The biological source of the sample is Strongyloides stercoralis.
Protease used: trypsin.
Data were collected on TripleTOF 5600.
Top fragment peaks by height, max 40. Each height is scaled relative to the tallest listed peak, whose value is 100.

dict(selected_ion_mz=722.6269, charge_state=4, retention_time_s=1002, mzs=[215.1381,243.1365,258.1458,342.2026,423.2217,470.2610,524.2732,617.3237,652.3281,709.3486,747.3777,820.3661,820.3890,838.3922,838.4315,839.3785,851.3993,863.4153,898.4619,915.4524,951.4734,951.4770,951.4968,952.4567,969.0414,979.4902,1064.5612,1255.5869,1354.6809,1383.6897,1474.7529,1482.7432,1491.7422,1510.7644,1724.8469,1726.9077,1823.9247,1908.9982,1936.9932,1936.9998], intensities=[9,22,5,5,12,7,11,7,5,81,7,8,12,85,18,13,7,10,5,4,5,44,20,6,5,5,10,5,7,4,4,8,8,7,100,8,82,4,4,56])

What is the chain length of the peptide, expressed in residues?
The peptide has 25 residues.

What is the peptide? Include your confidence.
LEVQFEKPHVESSVDVLLEGQTFEK, 99%

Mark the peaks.
1724.8469 -> b15; 838.3922 -> y7; 1823.9247 -> b16; 709.3486 -> y6; 1936.9998 -> b17; 951.4770 -> y8; 243.1365 -> b2; 820.3890 -> y7-18; 423.2217 -> y3; 524.2732 -> y4; 1064.5612 -> y9; 215.1381 -> a2; 1510.7644 -> b13; 617.3237 -> b5; 470.2610 -> b4; 652.3281 -> y5; 258.1458 -> y2-18; 342.2026 -> b3; 1908.9982 -> a17

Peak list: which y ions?
y3, y4, y5, y6, y7, y8 and y9.

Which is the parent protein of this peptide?
Triosephosphate isomerase (A0AAF5CZL2), residues 347 to 371; it is shared, with other genes numbering 2.

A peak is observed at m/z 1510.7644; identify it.
The identity of the m/z 1510.7644 peak is b13: the first 13 residues (LEVQFEKPHVESS), charge 1+.